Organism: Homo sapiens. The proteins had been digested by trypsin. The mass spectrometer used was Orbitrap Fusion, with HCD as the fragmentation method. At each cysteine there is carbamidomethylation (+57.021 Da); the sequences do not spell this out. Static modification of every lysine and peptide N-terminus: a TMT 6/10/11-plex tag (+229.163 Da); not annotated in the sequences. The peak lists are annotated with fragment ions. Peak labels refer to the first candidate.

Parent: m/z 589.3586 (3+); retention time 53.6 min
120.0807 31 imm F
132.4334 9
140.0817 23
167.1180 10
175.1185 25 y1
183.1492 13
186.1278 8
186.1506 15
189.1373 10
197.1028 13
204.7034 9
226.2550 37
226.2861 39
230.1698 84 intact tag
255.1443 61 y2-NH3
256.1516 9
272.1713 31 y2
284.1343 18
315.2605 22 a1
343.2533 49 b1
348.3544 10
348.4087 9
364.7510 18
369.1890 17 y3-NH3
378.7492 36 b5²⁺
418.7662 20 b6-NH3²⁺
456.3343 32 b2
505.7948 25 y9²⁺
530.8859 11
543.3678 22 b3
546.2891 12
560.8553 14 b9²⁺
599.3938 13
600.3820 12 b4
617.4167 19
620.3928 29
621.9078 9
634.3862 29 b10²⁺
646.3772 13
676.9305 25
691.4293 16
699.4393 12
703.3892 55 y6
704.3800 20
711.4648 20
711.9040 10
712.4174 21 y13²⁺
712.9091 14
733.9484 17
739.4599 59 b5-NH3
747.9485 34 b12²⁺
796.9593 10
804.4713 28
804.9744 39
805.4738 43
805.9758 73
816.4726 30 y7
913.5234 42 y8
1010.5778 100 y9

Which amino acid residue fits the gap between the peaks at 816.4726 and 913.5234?
gap=97.0508; residue=proline (P); residue mass=97.0528

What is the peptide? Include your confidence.
ILSGRPPLGFLNPR
Est. probability: 99%
Close rivals: -

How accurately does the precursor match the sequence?
By calculation the m/z is 589.3595, which means an error of -1.5 ppm.

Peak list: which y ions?
y1, y2, y6, y7, y8, y9 and y13.